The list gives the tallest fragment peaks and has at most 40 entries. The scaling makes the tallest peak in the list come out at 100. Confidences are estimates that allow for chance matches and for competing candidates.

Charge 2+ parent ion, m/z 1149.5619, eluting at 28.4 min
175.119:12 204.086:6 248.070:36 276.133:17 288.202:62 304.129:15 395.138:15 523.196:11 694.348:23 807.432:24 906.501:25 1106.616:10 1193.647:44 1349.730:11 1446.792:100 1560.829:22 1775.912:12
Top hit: SC(+57.02)FQSQNPGVSTVVLGAYDLR [secure]
Mods: carbamidomethylation on C2
Chemical formula: C99H156N28O33S
Monoisotopic mass: 2297.1110 Da
Bonds covered: 13 of 20
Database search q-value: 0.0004
Observed mass: 2297.109 Da
Residues the ladder does not order: S1-C2, S5-Q6, G9-V10, T12-V13, G16-D19
Fragment assignments: 175.119 (y1), 248.070 (b2), 276.133 (int FQ), 288.202 (y2), 395.138 (b3), 523.196 (b4), 694.348 (y6), 807.432 (y7), 906.501 (y8), 1106.616 (y10), 1193.647 (y11), 1349.730 (y13), 1446.792 (y14), 1560.829 (y15), 1775.912 (y17)

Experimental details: Derived from Homo sapiens. Conditions of this sample: material: neutrophil extracellular trap proteins (nuclease-released); treatment: PMA (phorbol 12-myristate 13-acetate); dose: 50 nM; time: 4 h stimulation; medium: RPMI 1640 with 2% human AB serum. Digested with trypsin. Acquisition instrument: Q Exactive.